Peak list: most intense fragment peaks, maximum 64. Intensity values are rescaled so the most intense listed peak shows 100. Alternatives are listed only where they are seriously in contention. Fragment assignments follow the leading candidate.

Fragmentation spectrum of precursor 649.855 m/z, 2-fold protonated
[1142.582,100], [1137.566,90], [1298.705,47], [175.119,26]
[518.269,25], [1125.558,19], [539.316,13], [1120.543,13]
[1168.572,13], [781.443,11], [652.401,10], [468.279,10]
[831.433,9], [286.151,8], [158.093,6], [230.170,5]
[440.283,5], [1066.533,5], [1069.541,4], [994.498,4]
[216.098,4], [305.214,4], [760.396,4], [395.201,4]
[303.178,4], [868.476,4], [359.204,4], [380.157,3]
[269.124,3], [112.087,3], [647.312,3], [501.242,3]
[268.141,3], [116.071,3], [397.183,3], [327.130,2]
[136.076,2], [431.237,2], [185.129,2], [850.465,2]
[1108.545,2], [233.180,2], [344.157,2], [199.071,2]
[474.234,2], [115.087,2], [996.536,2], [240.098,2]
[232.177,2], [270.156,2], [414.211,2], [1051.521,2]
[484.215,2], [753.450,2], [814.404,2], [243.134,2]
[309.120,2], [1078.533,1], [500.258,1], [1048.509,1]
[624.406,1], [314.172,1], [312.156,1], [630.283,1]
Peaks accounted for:
* 175.119 = y1
* 303.178 = y2
* 431.237 = y3
* 518.269 = y4
* 647.312 = y5
* 760.396 = y6
* 831.433 = y7
* 468.279 = b1
* 539.316 = b2
* 652.401 = b3
* 781.443 = b4
* 868.476 = b5
* 996.536 = b6
* 158.093 = y1-17
* 286.151 = y2-17
* 414.211 = y3-17
* 500.258 = y4-18
* 501.242 = y4-17
* 630.283 = y5-17
* 814.404 = y7-17
* 850.465 = b5-18
* 440.283 = a1
* 624.406 = a3
* 753.450 = a4
* 1298.705 = precursor
* 314.172 = int. ALQ[Deamidated]
* 344.157 = int. SQQ
* 112.087 = Imm-R-17
* 136.076 = Imm-Y
* 305.214 = tag ion
Leading candidate: [TMTpro]-YALQ[Deamidated]SQQR
Reliability: very strong, 99%
Modifications: a TMTpro tag on the N-terminus and deamidation on Q4; Chemical formula: C50[13C]7H92N14[15N]2O18; Calculated monoisotopic mass: 1297.6951 Da; Backbone bonds with an ion: 7 of 7; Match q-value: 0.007; Protein match: 3-ketoacyl-CoA thiolase, mitochondrial (ACAA2, P42765); Taxon: Homo sapiens; Observed mass: 1297.695 Da

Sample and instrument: Sample source (organism): Homo sapiens. Protease for the digest: trypsin. Measured on Q Exactive HF-X. Charge deconvolution was applied to those fragments whose charge was readable.